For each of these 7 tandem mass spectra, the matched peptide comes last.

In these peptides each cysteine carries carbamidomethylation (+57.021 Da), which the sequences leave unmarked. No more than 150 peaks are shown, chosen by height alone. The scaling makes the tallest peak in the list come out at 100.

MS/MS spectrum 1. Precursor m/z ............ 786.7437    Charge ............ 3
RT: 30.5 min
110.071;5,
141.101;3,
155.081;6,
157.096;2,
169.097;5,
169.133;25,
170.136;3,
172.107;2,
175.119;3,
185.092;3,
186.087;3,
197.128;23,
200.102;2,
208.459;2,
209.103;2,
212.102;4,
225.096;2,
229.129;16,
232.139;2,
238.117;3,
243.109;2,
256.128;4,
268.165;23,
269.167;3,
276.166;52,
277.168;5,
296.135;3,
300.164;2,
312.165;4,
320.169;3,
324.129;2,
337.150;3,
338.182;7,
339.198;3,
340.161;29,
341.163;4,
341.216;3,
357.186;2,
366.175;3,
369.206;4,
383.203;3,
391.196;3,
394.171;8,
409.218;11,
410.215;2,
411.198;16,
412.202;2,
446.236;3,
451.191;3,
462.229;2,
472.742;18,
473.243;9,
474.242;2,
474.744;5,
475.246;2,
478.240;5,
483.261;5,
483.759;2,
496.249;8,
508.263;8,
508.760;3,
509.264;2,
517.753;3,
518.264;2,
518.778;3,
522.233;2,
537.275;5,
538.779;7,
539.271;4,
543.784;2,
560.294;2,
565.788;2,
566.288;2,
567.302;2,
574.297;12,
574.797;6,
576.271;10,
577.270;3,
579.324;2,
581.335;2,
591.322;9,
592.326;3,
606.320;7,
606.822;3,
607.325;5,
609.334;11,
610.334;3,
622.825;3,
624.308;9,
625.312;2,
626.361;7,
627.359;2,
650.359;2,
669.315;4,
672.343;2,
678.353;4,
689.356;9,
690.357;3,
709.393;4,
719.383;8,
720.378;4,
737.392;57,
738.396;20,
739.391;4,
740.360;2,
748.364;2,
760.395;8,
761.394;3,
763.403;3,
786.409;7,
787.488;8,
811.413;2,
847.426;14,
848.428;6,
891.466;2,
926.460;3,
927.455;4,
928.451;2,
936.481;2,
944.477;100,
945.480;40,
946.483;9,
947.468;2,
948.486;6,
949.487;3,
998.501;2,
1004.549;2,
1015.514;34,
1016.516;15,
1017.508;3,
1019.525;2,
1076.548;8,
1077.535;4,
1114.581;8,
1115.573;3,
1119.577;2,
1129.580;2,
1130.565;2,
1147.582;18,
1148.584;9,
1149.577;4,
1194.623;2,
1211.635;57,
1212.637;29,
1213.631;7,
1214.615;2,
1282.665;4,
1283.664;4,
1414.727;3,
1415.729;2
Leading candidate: ISHASLQPGGQAPVAPSAINADTR
ID confidence: firm
Mods: none
Elemental formula: C100H164N32O34
Residues whose order the peaks leave open: I1-H3, P8-G9
Fragment assignments: 110.071: immonium H; 141.101: internal AP-28; 155.081: internal PG; 157.096: internal PS-28; 169.097: internal AP; 169.133: internal PV-28; 170.136: internal PV-28 isotope; 172.107: internal QA-28; 175.119: y(1); 185.092: internal PS; 186.087: internal GQ; 197.128: internal PV; 200.102: internal QA; 209.103: internal HA; 212.102: internal PGG; 225.096: internal SH; 238.117: internal APS-18; 243.109: internal GGQ; 256.128: internal APS; 268.165: internal APV; 269.167: internal APV isotope; 276.166: y(2); 277.168: y(2) isotope; 296.135: internal SHA; 320.169: b(3)-18; 338.182: b(3); 340.161: internal QPGG; 341.163: internal QPGG isotope; 391.196: y(3); 409.218: b(4); 411.198: internal PGGQA; 412.202: internal PGGQA isotope; 446.236: b(9)(2+); 462.229: y(4); 472.742: y(9)(2+); 473.243: y(9)(2+) isotope; 474.744: b(10)(2+); 475.246: b(10)(2+) isotope; 478.240: b(5)-18; 496.249: b(5); 508.263: y(10)(2+); 508.760: y(10)(2+) isotope; 509.264: y(10)(2+) 2nd isotope; 538.779: b(11)(2+); 574.297: b(12)(2+); 574.797: b(12)(2+) isotope; 576.271: y(5); 577.270: y(5) isotope; 581.335: a(6); 591.322: b(6)-18; 592.326: b(6)-18 isotope; 606.320: y(12)(2+); 606.822: y(12)(2+) isotope; 607.325: y(12)(2+) 2nd isotope; 609.334: b(6); 610.334: b(6) isotope; 622.825: b(13)(2+); 689.356: y(6); 690.357: y(6) isotope; 709.393: a(7); 719.383: b(7)-18; 737.392: b(7); 738.396: b(7) isotope; 760.395: y(7); 761.394: y(7) isotope; 811.413: y(17)(2+); 847.426: y(8); 848.428: y(8) isotope; 891.466: b(9); 926.460: y(9)-18; 927.455: y(9)-17; 928.451: y(9)-17 isotope; 944.477: y(9); 945.480: y(9) isotope; 946.483: y(9) 2nd isotope; 948.486: b(10); 949.487: b(10) isotope; 1015.514: y(10); 1016.516: y(10) isotope; 1076.548: b(11); 1114.581: y(11); 1129.580: b(12)-18; 1130.565: b(12)-17; 1147.582: b(12); 1148.584: b(12) isotope; 1211.635: y(12); 1212.637: y(12) isotope; 1213.631: y(12) 2nd isotope; 1282.665: y(13); 1283.664: y(13) isotope

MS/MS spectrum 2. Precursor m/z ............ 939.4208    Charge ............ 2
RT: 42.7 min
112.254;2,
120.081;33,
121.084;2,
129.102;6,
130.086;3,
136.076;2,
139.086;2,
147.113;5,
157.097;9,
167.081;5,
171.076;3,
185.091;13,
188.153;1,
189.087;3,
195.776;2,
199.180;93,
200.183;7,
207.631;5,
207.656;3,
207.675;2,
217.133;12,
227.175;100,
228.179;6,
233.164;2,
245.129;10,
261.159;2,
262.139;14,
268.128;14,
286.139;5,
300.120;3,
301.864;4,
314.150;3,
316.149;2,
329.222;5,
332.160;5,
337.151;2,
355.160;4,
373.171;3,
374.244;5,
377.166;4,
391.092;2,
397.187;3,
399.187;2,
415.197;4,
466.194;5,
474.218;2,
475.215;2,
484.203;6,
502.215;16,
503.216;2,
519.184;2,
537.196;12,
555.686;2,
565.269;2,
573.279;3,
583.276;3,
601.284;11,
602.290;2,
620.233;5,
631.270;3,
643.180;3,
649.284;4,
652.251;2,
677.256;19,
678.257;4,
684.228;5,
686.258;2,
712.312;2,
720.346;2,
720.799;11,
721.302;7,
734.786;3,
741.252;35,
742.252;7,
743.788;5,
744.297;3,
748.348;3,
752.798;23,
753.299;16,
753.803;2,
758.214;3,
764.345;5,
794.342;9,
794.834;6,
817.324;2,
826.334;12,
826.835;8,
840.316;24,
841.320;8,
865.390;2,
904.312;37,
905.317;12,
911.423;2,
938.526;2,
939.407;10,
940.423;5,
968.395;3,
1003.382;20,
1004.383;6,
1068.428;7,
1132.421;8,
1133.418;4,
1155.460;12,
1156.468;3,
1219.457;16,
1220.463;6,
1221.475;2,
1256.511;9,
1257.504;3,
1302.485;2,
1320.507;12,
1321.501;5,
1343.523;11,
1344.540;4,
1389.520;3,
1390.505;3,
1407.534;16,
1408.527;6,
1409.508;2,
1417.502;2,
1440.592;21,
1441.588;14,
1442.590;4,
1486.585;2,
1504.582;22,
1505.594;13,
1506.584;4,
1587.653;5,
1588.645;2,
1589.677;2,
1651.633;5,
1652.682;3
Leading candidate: IIFPSTSEVYGM[Oxidation]CDDK
ID confidence: firm
Mods: oxidation on M12
Elemental formula: C81H124N18O29S2
Residues whose order the peaks leave open: none
Fragment assignments: 120.081: immonium F; 121.084: immonium F isotope; 129.102: y(1)-18; 130.086: y(1)-17; 136.076: immonium Y; 147.113: y(1); 157.097: internal PS-28; 167.081: internal PS-18; 171.076: internal ST-18; 185.091: internal PS; 189.087: internal ST; 199.180: a(2); 200.183: a(2) isotope; 217.133: internal FP-28; 227.175: b(2); 228.179: b(2) isotope; 233.164: internal IF-28; 245.129: internal FP; 261.159: internal IF; 262.139: y(2); 268.128: internal PST-18; 286.139: internal PST; 314.150: internal FPS-18; 316.149: internal SEV; 332.160: internal FPS; 373.171: internal PSTS; 374.244: b(3); 377.166: y(3); 391.092: internal CDD; 502.215: internal PSTSE; 503.216: internal PSTSE isotope; 519.184: y(4)-18; 537.196: y(4); 601.284: internal PSTSEV; 602.290: internal PSTSEV isotope; 620.233: y(5)-64; 677.256: y(6)-64; 678.257: y(6)-64 isotope; 684.228: y(5); 720.799: y(13)-64(2+); 721.302: y(13)-64(2+) isotope; 741.252: y(6); 742.252: y(6) isotope; 743.788: y(13)-18(2+); 752.798: y(13)(2+); 753.299: y(13)(2+) isotope; 753.803: y(13)(2+) 2nd isotope; 817.324: y(14)-18(2+); 826.334: y(14)(2+); 826.835: y(14)(2+) isotope; 840.316: y(7)-64; 841.320: y(7)-64 isotope; 904.312: y(7); 905.317: y(7) isotope; 1003.382: y(8); 1004.383: y(8) isotope; 1068.428: y(9)-64; 1132.421: y(9); 1133.418: y(9) isotope; 1155.460: y(10)-64; 1156.468: y(10)-64 isotope; 1219.457: y(10); 1220.463: y(10) isotope; 1221.475: y(10) 2nd isotope; 1256.511: y(11)-64; 1302.485: y(11)-18; 1320.507: y(11); 1321.501: y(11) isotope; 1389.520: y(12)-18; 1390.505: y(12)-17; 1407.534: y(12); 1408.527: y(12) isotope; 1440.592: y(13)-64; 1441.588: y(13)-64 isotope; 1442.590: y(13)-64 2nd isotope; 1486.585: y(13)-18; 1504.582: y(13); 1505.594: y(13) isotope; 1587.653: y(14)-64; 1588.645: y(14)-64 isotope

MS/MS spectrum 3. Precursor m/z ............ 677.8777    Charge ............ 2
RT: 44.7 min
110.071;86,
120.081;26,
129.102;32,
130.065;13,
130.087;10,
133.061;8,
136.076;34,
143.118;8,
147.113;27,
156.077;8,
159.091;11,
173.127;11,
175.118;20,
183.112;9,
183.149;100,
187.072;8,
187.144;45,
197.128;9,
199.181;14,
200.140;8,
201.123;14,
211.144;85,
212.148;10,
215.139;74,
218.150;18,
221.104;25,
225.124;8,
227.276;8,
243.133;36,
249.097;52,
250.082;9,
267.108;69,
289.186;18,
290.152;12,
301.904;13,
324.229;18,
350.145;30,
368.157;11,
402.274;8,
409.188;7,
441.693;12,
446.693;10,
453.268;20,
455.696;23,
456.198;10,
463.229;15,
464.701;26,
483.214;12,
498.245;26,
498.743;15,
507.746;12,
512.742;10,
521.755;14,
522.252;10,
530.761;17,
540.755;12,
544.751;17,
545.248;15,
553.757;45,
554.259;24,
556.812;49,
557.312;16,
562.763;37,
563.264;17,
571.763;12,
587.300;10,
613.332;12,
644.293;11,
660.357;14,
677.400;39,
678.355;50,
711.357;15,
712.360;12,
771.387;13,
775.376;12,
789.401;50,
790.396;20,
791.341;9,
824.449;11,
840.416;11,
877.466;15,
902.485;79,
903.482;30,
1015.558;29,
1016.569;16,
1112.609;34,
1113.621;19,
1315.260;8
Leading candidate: LEPLIEEEIAAK
ID confidence: firm
Mods: none
Elemental formula: C61H103N13O21
Residues whose order the peaks leave open: L1-E2
Fragment assignments: 129.102: y(1)-18; 130.087: y(1)-17; 147.113: y(1); 200.140: y(2)-18; 201.123: y(2)-17; 215.139: a(2); 218.150: y(2); 225.124: b(2)-18; 243.133: b(2); 289.186: y(3); 324.229: internal PLI; 402.274: y(4); 453.268: b(4); 556.812: y(10)(2+); 557.312: y(10)(2+) isotope; 660.357: y(6); 711.357: internal PLIEEE; 712.360: internal PLIEEE isotope; 771.387: y(7)-18; 789.401: y(7); 824.449: b(7); 902.485: y(8); 903.482: y(8) isotope; 1015.558: y(9); 1016.569: y(9) isotope; 1112.609: y(10); 1113.621: y(10) isotope

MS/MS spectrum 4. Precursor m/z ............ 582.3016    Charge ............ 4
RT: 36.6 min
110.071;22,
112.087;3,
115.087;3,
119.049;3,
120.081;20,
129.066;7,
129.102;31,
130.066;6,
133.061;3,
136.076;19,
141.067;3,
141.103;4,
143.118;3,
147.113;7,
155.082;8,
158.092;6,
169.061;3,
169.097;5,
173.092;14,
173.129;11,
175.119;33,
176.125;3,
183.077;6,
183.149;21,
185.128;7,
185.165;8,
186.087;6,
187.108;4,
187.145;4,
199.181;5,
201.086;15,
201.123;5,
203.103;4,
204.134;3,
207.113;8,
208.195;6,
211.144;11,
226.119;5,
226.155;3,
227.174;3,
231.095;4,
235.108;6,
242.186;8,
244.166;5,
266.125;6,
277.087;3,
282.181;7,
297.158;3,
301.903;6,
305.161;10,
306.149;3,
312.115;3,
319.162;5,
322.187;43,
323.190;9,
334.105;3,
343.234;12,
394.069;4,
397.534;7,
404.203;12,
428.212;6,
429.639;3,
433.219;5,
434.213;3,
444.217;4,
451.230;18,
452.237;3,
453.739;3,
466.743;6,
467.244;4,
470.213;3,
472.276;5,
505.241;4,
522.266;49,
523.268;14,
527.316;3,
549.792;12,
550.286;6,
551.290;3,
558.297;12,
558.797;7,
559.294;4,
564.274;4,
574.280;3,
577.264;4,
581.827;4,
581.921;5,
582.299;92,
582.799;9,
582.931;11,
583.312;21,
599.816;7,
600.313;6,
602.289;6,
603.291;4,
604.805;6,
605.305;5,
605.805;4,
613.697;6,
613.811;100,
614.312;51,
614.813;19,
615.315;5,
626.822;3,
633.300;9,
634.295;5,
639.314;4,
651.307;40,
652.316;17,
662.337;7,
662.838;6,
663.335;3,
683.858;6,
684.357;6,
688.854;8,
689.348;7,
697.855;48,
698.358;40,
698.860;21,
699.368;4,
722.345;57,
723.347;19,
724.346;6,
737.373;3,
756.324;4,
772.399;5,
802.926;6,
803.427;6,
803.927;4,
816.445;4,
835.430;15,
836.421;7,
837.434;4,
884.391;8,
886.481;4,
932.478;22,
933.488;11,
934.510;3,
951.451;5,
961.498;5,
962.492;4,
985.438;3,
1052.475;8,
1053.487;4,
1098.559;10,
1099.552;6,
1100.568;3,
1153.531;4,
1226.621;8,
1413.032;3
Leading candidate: KLTPSTEGFHQPAPLAEAEFR
ID confidence: firm
Mods: none
Elemental formula: C105H160N28O32
Residues whose order the peaks leave open: K1-L2, P4-S5, T6-F9
Fragment assignments: 110.071: immonium H; 112.087: immonium R-17; 120.081: immonium F; 141.103: internal PA-28; 158.092: y(1)-17; 169.097: internal PA; 173.092: internal AE-28; 175.119: y(1); 183.077: internal AE-18; 183.149: internal PL-28; 185.128: internal LA; 201.086: internal AE; 203.103: internal TE-28; 211.144: internal PL; 226.119: y(3)(2+); 231.095: internal TE; 242.186: b(2); 266.125: internal HQ; 282.181: internal APL; 305.161: y(2)-17; 322.187: y(2); 323.190: y(2) isotope; 343.234: b(3); 433.219: y(3)-18; 434.213: internal HQPA; 451.230: y(3); 452.237: y(3) isotope; 466.743: y(8)(2+); 467.244: y(8)(2+) isotope; 470.213: internal GFHQ; 505.241: y(4)-17; 522.266: y(4); 523.268: y(4) isotope; 527.316: b(5); 582.299: precursor(4+); 604.805: b(11)-18(2+); 605.305: b(11)-18(2+) isotope; 605.805: b(11)-18(2+) 2nd isotope; 613.811: b(11)(2+); 614.312: b(11)(2+) isotope; 614.813: b(11)(2+) 2nd isotope; 615.315: b(11)(2+) 3rd isotope; 633.300: y(5)-18; 651.307: y(5); 652.316: y(5) isotope; 662.337: b(12)(2+); 662.838: b(12)(2+) isotope; 663.335: b(12)(2+) 2nd isotope; 688.854: b(13)-18(2+); 697.855: b(13)(2+); 698.358: b(13)(2+) isotope; 698.860: b(13)(2+) 2nd isotope; 699.368: b(13)(2+) 3rd isotope; 722.345: y(6); 723.347: y(6) isotope; 724.346: y(6) 2nd isotope; 737.373: b(14)-18(2+); 802.926: b(15)(2+); 803.427: b(15)(2+) isotope; 803.927: b(15)(2+) 2nd isotope; 835.430: y(7); 932.478: y(8); 933.488: y(8) isotope; 961.498: b(9); 1098.559: b(10); 1226.621: b(11)

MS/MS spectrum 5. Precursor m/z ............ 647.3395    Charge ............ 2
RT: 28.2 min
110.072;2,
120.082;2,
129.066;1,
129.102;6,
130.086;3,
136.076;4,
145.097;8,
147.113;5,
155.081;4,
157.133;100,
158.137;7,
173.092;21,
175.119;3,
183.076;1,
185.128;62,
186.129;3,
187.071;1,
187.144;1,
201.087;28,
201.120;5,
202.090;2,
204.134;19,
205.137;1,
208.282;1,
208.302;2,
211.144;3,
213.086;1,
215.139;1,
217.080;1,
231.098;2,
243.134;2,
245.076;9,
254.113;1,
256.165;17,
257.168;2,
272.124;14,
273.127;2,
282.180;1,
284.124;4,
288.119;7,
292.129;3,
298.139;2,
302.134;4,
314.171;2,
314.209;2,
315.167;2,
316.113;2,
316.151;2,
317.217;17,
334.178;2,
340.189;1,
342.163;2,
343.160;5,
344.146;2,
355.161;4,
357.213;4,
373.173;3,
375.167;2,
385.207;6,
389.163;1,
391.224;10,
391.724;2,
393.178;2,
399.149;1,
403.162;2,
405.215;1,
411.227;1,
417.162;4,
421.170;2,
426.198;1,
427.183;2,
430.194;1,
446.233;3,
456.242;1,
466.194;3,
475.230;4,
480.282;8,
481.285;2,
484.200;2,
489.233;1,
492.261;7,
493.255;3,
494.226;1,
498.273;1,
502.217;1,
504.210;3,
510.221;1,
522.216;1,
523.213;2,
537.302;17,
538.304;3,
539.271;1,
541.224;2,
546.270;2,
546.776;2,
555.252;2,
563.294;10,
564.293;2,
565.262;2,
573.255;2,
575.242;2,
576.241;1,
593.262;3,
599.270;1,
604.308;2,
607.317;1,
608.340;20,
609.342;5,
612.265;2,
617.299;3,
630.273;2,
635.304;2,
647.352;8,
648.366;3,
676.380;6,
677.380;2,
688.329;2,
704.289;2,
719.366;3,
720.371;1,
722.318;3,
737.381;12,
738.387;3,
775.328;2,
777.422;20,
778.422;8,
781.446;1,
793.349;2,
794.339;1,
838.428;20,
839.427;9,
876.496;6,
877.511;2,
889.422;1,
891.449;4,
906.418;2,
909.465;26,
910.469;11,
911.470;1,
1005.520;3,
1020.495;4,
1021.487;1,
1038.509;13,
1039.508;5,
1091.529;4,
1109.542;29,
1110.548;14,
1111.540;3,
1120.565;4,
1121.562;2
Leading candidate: AIAEATEAGYLGK
ID confidence: firm
Mods: none
Elemental formula: C57H92N14O20
Residues whose order the peaks leave open: A1-I2
Fragment assignments: 129.066: internal AG; 129.102: y(1)-18; 130.086: y(1)-17; 136.076: immonium Y; 145.097: internal AT-28; 147.113: y(1); 155.081: internal AT-18; 157.133: a(2); 158.137: a(2) isotope; 173.092: internal AT; 183.076: internal AE-18; 185.128: b(2); 186.129: b(2) isotope; 201.087: internal AE; 202.090: internal AE isotope; 204.134: y(2); 205.137: y(2) isotope; 213.086: internal TE-18; 231.098: internal TE; 254.113: internal AEA-18; 256.165: b(3); 257.168: b(3) isotope; 272.124: internal AEA; 273.127: internal AEA isotope; 284.124: internal EAT-18; 292.129: internal AGY; 302.134: internal EAT; 314.171: internal IAE; 317.217: y(3); 334.178: internal GYL; 357.213: a(4); 373.173: internal AEAT; 385.207: b(4); 405.215: internal AGYL; 421.170: internal EAGY; 446.233: y(9)-18(2+); 456.242: b(5); 480.282: y(4); 481.285: y(4) isotope; 537.302: y(5); 538.304: y(5) isotope; 546.270: y(11)-18(2+); 546.776: y(11)-18(2+) isotope; 608.340: y(6); 609.342: y(6) isotope; 719.366: y(7)-18; 720.371: y(7)-18 isotope; 737.381: y(7); 738.387: y(7) isotope; 838.428: y(8); 839.427: y(8) isotope; 891.449: y(9)-18; 909.465: y(9); 910.469: y(9) isotope; 911.470: y(9) 2nd isotope; 1020.495: y(10)-18; 1038.509: y(10); 1039.508: y(10) isotope; 1091.529: y(11)-18; 1109.542: y(11); 1110.548: y(11) isotope

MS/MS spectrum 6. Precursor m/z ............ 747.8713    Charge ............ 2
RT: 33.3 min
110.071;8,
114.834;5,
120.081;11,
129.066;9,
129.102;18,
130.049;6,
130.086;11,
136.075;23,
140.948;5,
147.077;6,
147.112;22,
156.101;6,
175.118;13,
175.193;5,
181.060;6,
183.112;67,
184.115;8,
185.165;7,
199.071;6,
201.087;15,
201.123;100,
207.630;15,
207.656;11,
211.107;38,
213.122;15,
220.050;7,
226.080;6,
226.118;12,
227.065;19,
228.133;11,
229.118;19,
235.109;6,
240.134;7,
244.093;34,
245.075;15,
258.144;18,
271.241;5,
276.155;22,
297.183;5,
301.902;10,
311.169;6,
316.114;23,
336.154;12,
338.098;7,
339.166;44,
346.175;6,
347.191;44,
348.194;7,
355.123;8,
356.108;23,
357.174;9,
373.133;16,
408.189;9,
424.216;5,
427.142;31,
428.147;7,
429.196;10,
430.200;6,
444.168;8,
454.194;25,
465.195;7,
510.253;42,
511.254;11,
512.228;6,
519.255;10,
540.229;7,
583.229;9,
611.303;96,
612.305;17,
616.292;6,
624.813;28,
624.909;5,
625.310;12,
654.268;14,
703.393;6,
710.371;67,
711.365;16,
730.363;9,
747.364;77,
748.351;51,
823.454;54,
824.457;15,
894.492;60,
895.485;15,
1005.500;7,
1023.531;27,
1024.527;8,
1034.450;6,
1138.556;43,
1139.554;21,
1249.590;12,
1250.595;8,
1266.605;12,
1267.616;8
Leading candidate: EVQDEALVTYAEK
ID confidence: firm
Mods: none
Elemental formula: C65H103N15O25
Residues whose order the peaks leave open: E1-V2
Fragment assignments: 129.102: y(1)-18; 130.086: y(1)-17; 136.075: immonium Y; 147.112: y(1); 201.087: internal EA; 201.123: a(2); 211.107: b(2)-18; 227.065: internal DE-18; 228.133: internal VQ; 229.118: b(2); 235.109: internal YA; 244.093: internal QD; 245.075: internal DE; 258.144: y(2)-18; 276.155: y(2); 316.114: internal DEA; 336.154: internal TYA; 339.166: b(3)-18; 347.191: y(3); 348.194: y(3) isotope; 355.123: internal QDE-18; 357.174: b(3); 373.133: internal QDE; 429.196: internal DEAL; 430.200: internal DEAL isotope; 444.168: internal QDEA; 454.194: b(4)-18; 465.195: internal TYAE; 510.253: y(4); 511.254: y(4) isotope; 583.229: b(5)-18; 611.303: y(5); 612.305: y(5) isotope; 654.268: b(6)-18; 710.371: y(6); 823.454: y(7); 824.457: y(7) isotope; 894.492: y(8); 1023.531: y(9); 1024.527: y(9) isotope; 1138.556: y(10); 1139.554: y(10) isotope; 1249.590: y(11)-17; 1250.595: y(11)-17 isotope; 1266.605: y(11); 1267.616: y(11) isotope

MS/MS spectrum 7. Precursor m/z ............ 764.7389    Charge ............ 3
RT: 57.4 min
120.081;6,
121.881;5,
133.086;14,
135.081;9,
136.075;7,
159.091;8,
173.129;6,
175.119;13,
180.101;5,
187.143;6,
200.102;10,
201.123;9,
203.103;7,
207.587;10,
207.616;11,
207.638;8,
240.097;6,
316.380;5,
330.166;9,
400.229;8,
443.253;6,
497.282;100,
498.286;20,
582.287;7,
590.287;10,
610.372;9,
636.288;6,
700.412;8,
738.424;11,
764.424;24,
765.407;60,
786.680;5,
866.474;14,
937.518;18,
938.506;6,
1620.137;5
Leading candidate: SLELM[Oxidation]PLANADAIAQQLPPQR
ID confidence: firm
Mods: oxidation on M5
Elemental formula: C99H166N28O32S
Residues whose order the peaks leave open: S1-L2, P6-I13, P19-Q20
Fragment assignments: 173.129: a(2); 175.119: y(1); 200.102: internal AQ; 201.123: b(2); 330.166: b(3); 400.229: y(3); 443.253: b(4); 497.282: y(4); 498.286: y(4) isotope; 582.287: internal PLANAD; 590.287: b(5); 610.372: y(5); 738.424: y(6); 866.474: y(7); 937.518: y(8)

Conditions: Digestion protease: trypsin. Instrument used: Q Exactive. Fragmentation used: HCD.